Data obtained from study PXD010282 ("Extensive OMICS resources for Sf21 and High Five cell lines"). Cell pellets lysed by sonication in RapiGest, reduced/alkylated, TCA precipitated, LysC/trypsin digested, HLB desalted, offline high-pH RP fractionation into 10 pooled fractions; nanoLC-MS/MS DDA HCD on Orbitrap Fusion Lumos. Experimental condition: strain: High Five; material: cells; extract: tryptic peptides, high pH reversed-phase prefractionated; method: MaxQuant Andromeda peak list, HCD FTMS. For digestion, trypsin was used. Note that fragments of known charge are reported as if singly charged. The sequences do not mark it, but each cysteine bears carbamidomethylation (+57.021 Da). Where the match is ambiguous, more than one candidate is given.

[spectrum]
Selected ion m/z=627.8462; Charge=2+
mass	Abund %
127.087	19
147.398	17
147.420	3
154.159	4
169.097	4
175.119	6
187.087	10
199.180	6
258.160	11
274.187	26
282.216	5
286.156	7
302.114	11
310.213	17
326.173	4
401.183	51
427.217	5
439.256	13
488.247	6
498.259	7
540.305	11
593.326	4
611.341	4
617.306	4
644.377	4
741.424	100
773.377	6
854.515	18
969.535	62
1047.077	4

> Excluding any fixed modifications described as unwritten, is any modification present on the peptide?
No reportable modification.

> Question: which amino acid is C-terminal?
Arginine (R)

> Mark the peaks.
y(1)	175.119
y(2)	274.187
y(6)	644.377
y(7)	741.424
y(8)	854.515
y(9)	969.535
b(2)	286.156
b(3)	401.183
a(2)	258.160
internal PA	169.097
internal WD	302.114
internal DLP	326.173

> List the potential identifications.
#1 VWDLPAALDVR, probability 99%

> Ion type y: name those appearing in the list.
y1, y2, y6, y7, y8 and y9.

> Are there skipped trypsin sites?
It has none.

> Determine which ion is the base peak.
What appears at m/z 741.424 is y(7), namely the last 7 residues (PAALDVR), charge 1+.